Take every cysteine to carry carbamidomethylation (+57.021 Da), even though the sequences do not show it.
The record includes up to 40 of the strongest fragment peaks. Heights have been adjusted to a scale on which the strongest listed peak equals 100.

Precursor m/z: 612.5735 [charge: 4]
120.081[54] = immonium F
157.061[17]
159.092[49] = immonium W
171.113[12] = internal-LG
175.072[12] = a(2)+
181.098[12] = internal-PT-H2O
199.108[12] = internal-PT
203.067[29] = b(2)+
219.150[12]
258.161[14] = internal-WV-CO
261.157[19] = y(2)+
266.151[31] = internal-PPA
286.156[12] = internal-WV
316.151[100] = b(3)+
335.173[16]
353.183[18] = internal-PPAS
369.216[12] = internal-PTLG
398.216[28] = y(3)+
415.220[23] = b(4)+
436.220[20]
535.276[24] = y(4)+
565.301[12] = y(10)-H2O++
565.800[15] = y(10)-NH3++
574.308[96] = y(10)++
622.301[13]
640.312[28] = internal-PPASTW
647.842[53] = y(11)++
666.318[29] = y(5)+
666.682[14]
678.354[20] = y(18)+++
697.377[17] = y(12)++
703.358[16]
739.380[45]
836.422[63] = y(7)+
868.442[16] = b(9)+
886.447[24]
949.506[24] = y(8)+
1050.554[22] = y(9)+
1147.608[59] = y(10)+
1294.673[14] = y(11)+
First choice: SDIVPPASTWVFPTLGIMHHNK
Est. probability: 99%
Other contenders: none
Mods: none; Explained intensity: 84%; Organism: Homo sapiens; Neutral mass: 2446.265 Da

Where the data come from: Material from Homo sapiens was analysed. These are HCD spectra.